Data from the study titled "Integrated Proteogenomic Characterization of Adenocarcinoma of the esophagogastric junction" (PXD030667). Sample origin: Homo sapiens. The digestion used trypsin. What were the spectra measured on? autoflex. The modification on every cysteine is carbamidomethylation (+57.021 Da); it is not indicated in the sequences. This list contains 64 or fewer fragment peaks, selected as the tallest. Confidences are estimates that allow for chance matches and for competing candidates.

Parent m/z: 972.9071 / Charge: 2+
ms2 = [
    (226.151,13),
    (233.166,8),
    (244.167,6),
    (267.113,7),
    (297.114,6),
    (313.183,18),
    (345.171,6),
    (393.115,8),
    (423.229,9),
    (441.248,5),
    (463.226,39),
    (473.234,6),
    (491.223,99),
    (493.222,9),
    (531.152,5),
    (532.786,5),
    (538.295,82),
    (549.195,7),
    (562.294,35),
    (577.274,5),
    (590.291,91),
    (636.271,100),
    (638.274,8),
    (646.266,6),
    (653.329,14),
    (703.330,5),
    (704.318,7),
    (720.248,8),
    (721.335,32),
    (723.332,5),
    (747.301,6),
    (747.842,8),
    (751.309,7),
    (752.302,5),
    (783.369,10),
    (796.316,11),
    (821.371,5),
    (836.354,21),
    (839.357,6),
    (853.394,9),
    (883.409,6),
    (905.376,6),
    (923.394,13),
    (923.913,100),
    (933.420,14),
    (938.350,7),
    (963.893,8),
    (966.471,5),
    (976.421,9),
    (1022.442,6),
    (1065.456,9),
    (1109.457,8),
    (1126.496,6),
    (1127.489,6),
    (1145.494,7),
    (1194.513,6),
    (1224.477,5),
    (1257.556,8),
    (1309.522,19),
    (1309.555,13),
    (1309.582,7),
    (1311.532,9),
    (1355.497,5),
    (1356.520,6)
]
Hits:
1. (-17.03)-QLEHVMDSAAEDPQS(+79.97)PK, 99%
Elemental formula: C78H122N21O33PS
Calculated monoisotopic mass: 1943.7972 Da
Explained intensity: 77%
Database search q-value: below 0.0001
Taxon: Homo sapiens
Residues the ladder does not order: Q1-E3, P13-S15, P16-K17
Interpreted peaks: 636.27 (y5+); 923.91 (precursor-H3PO4++); 491.22 (b4+); 590.29 (b5+); 538.30 (y5-H3PO4+); 463.23 (a4+); 562.29 (a5+); 721.34 (b6+); 836.35 (b7+); 1309.52 (b12+); 313.18 (y3-H3PO4+); 653.33 (y6-H3PO4+); 923.39 (b8+); 796.32 (y14++); 976.42 (b9-H2O+); 853.39 (y8-H3PO4+); 1065.46 (b10+); 1257.56 (y12-H3PO4+); 1109.46 (y10+); 393.12 (internal PQS(+79.97)); 963.89 (precursor-H2O++); 751.31 (y6+); 704.32 (b6-NH3+); 646.27 (b12-H2O++); 244.17 (y2+); 1194.51 (b11+); 905.38 (b8-H2O+); 1126.50 (y11-H3PO4+); 703.33 (b6-H2O+); 1224.48 (y11+); 441.25 (y4-H3PO4+); 1355.50 (y12+)